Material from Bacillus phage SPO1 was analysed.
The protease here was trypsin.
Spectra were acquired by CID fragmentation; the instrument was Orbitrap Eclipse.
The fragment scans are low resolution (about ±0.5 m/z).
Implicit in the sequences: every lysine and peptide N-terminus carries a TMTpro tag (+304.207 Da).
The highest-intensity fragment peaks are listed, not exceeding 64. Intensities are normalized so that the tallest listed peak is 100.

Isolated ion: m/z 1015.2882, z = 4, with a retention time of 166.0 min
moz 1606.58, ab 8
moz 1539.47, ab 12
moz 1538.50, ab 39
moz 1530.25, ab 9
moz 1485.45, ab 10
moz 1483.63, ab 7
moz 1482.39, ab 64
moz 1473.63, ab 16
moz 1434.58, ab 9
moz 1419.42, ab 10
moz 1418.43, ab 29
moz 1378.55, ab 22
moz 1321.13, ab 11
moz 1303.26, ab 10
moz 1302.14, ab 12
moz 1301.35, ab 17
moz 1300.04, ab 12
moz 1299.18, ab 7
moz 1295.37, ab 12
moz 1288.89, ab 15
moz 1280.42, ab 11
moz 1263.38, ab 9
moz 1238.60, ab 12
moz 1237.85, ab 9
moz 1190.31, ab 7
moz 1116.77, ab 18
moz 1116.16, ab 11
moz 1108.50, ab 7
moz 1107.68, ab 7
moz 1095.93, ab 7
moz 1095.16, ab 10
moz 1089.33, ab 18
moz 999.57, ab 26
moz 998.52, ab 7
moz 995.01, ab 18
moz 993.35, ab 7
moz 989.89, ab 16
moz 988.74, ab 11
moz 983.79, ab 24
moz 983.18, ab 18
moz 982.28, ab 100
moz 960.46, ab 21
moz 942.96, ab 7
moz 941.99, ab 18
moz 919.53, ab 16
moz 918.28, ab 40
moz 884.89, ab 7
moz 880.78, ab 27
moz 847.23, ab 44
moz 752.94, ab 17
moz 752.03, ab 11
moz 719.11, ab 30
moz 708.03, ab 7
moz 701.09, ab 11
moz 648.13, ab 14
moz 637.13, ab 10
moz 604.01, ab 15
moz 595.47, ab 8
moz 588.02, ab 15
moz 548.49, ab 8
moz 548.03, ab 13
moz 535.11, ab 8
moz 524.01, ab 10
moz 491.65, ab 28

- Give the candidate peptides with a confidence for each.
  1. TELAQLETLDNGKPINETTNGDIPLAIEHM[+15.9949]R (confidence 99%)

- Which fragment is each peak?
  {"982.28": "y_8+", "1482.39": "y_13+", "847.23": "b_5+", "1538.50": "b_23++", "719.11": "b_4+", "1418.43": "b_10+", "491.65": "y_8++", "880.78": "y_21+++", "1378.55": "y_22++", "960.46": "b_6+", "1116.77": "b_15++", "1089.33": "b_7+", "983.18": "y_8+ iso1", "588.02": "y_4+", "1288.89": "b_18++", "648.13": "b_3+", "548.03": "y_9++", "1295.37": "b_30+++", "701.09": "y_5+", "1095.16": "y_9+", "1419.42": "b_10+ iso1", "1485.45": "y_24++", "1237.85": "b_17++", "1434.58": "y_23++", "1263.38": "y_20++", "1606.58": "y_26++", "535.11": "b_2+", "1190.31": "b_8+"}